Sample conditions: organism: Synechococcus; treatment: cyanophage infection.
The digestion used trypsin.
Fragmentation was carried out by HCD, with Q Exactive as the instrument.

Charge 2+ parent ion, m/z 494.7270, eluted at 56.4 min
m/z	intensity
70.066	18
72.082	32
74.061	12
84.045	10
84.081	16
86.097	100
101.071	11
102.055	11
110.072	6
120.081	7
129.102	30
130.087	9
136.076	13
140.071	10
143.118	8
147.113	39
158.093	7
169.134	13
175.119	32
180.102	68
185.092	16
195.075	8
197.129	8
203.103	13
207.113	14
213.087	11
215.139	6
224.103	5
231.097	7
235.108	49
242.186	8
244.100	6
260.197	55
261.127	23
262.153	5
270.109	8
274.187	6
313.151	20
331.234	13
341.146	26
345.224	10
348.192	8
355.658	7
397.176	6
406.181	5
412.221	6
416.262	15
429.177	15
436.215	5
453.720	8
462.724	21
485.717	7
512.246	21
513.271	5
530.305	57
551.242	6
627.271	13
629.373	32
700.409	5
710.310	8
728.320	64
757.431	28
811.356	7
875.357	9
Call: LM(+15.99)TDSYSR
How sure: high
Modified residues: oxidation on M2 | Calculated mass: 987.4331 Da | Mass error: +6.4 ppm | Bonds covered: 6 of 7 | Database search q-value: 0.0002
Annotated peaks: {"74.061": "imm T", "86.097": "imm L/I", "136.076": "imm Y", "158.093": "y1-NH3", "175.119": "y1", "197.129": "b2-CH4SO", "261.127": "b2", "262.153": "y2", "355.658": "y6-H2O++", "429.177": "y7-H2O++", "462.724": "p-CH4SO++", "485.717": "p-H2O++", "512.246": "y4", "627.271": "y5", "710.310": "y6-H2O", "728.320": "y6", "811.356": "y7-CH4SO", "875.357": "y7"}